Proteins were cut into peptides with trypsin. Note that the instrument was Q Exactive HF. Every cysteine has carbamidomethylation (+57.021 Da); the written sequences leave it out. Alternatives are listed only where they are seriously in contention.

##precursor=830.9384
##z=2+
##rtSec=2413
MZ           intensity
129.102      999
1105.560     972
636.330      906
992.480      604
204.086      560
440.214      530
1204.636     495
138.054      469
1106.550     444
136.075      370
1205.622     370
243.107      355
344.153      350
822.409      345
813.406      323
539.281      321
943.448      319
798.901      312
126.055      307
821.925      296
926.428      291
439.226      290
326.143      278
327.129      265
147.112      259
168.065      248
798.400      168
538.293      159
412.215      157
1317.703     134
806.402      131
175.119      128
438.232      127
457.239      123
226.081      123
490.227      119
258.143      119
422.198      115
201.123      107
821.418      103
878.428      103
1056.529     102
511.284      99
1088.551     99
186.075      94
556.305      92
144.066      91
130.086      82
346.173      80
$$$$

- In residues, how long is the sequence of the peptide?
  14 residues long.

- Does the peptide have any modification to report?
  Nope.

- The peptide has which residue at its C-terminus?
  That is lysine (K).

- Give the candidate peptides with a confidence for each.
  QNTLVINNQPTYQK [secure, 99%]

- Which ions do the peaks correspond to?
  129.102: y1-18
130.086: y1-17
136.075: immonium Y
147.112: y1
226.081: b2-17
243.107: b2
258.143: y2-17
326.143: b3-18
327.129: b3-17
344.153: b3
438.232: y3
439.226: b4-18
440.214: b4-17
457.239: b4
490.227: internal QPTY
538.293: b5-18
539.281: y4
556.305: b5
636.330: y5
821.925: parent-18^2+
822.409: parent-17^2+
878.428: y7
992.480: y8
1105.560: y9
1204.636: y10
1205.622: b11-18
1317.703: y11

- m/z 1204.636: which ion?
  m/z: 1204.636 | Ion: y10 | Description: the last 10 residues (VINNQPTYQK), charge 1+

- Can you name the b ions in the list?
  b2, b3, b4 and b5.

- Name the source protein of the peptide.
  Neuroglian (A0A7M7TAD1), residues 766 to 779 (not unique: other genes encoding it, 2).

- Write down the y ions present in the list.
  y1, y3, y4, y5, y7, y8, y9, y10 and y11.